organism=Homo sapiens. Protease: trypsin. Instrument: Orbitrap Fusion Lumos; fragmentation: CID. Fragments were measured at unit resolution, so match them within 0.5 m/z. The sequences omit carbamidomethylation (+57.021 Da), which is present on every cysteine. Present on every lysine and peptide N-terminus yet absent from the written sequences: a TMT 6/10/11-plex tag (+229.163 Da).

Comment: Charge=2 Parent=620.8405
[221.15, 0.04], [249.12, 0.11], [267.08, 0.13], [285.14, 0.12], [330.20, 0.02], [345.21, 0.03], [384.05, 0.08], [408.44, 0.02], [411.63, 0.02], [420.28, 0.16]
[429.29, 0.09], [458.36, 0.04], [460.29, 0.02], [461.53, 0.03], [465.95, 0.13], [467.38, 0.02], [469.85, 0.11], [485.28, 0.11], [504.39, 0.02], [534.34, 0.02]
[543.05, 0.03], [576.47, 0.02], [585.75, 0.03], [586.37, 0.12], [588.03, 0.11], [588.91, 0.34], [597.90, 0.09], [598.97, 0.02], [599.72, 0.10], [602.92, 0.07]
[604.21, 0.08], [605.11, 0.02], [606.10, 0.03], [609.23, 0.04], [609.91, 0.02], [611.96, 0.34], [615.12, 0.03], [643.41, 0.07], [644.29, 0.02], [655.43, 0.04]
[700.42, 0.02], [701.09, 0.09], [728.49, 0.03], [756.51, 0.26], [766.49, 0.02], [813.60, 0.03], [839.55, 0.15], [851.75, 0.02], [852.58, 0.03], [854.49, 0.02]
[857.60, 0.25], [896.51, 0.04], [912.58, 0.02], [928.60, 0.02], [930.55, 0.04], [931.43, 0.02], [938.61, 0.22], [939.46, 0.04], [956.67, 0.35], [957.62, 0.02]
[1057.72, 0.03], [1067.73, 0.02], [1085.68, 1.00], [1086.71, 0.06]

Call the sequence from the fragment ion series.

The precursor has m/z 620.8405 and charge 2+, which gives a neutral mass of 1239.666 Da.

Reading from the C-terminal end, the y series starts at water plus a proton (19.018):
y2 285.14: +266.12 = a gap that fits E + H (order open)
y4 485.28: +200.14 = a gap that fits A + E, or L/I + S, or T + V (order open)
y6 655.43: +170.15 = a gap that fits A + V, or G + L/I (order open)
y8 896.51: +241.08 = a gap that fits L/I + Q (order open)
Whole peptide (MH+) minus the last y ion: 344.16 = D with the terminal +229.16

b ions read from the N-terminal end; the starting point is a proton (1.007):
b1 345.21: +344.20 = D with the terminal +229.16
b2 458.36: +113.15 = L/I
b3 586.37: +128.01 = Q
b4 643.41: +57.04 = G
b5 756.51: +113.10 = L/I
b6 857.60: +101.09 = T
b7 956.67: +99.07 = V
b8 1085.68: +129.01 = E
Final b -> MH+ less water: 136.98 = H

The assignment is DLQGLTVEH, and calculation gives its mass as 1239.666 Da. Telling L from I takes more than these masses.

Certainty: 99%
Peaks accounted for: {"y2-H2O": 267.08, "y2": 285.14, "b1": 345.21, "b2": 458.36, "y4": 485.28, "b3": 586.37, "precursor-H2O++": 611.96, "b4": 643.41, "b4 13C": 644.29, "y6": 655.43, "a5": 728.49, "b5": 756.51, "y7-NH3": 766.49, "b6-H2O": 839.55, "b6": 857.60, "y8": 896.51, "b7-H2O": 938.61, "b7-H2O 13C": 939.46, "b7": 956.67, "b7 13C": 957.62, "b8-H2O": 1067.73, "b8": 1085.68, "b8 13C": 1086.71}